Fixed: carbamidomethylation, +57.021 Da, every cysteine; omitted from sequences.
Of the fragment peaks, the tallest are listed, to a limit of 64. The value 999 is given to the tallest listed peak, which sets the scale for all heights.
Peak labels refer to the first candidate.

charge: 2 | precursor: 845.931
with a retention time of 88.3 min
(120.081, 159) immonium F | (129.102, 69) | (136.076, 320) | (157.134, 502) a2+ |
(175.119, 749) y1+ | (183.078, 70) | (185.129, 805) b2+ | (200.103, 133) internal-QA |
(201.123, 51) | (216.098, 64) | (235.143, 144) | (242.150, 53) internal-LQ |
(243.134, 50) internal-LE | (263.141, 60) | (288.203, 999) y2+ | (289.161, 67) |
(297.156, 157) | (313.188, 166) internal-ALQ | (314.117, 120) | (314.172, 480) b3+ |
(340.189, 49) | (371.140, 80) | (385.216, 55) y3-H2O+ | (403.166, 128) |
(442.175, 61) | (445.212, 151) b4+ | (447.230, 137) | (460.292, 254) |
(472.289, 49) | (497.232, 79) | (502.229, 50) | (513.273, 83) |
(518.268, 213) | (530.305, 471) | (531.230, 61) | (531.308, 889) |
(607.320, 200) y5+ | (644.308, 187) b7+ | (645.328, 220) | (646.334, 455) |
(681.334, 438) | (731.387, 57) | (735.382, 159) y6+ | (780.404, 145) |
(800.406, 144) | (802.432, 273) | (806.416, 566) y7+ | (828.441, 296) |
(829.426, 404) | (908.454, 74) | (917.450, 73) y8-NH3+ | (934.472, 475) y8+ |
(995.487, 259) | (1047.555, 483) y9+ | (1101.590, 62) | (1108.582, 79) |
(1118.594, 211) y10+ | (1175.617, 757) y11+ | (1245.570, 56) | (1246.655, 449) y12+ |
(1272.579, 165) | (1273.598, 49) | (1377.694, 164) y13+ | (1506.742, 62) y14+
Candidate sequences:
* ALEMAGALQAQGFDIR (very strong, 99%)
Molecular formula: C73H119N21O23S | Theoretical neutral mass: 1689.8508 Da | Share of listed intensity explained: 54% | Bond coverage: 12 of 15 | From protein: 8-amino-7-oxononanoate synthase (Pden_2917, A1B657) | Location: 316-331 | Neutral mass: 1689.847 Da

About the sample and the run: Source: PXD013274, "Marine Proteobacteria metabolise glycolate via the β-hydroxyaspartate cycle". The sample under study is from Paracoccus denitrificans PD1222. Experimental condition: strain: PD1222; material: cells; time: mid-exponential phase; extract: SDS lysate, tryptic peptides (SP3). Peptides were generated by digestion with trypsin. What were the spectra measured on? Q Exactive.